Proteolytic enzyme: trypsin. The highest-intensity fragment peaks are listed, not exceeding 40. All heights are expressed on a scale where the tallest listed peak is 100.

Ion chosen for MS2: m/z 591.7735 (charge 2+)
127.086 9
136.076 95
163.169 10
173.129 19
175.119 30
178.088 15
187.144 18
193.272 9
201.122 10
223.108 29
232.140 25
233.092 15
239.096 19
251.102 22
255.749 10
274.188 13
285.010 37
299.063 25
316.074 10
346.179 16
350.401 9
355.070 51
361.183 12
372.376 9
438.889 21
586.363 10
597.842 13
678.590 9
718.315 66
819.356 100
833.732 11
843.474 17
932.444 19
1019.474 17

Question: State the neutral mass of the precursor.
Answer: Using (m/z − 1.00728) × 2, the mass is 1181.532 Da.

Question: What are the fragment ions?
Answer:
y8 819.356
Imm-Y 136.076
y7 718.315
y1 175.119
a2 223.108
y2 232.140
b2 251.102
int. SI-CO 173.129
y9 932.444
y10 1019.474
b3-H2O 346.179
b2-H2O 233.092
y3 361.183
int. SI 201.122

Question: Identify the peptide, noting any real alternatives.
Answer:
1. YSITGGNEEGR (0.99)

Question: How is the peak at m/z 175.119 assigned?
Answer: Ion y1 is the peak at m/z 175.119: the last residue (R), charge 1+.

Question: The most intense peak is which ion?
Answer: mz=819.356; ion=y8; description=the last 8 residues (TGGNEEGR), charge 1+

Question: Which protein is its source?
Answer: FAT3 protein (PTSG_02915, F2U3Q1, Salpingoeca rosetta), residues 3810 to 3820.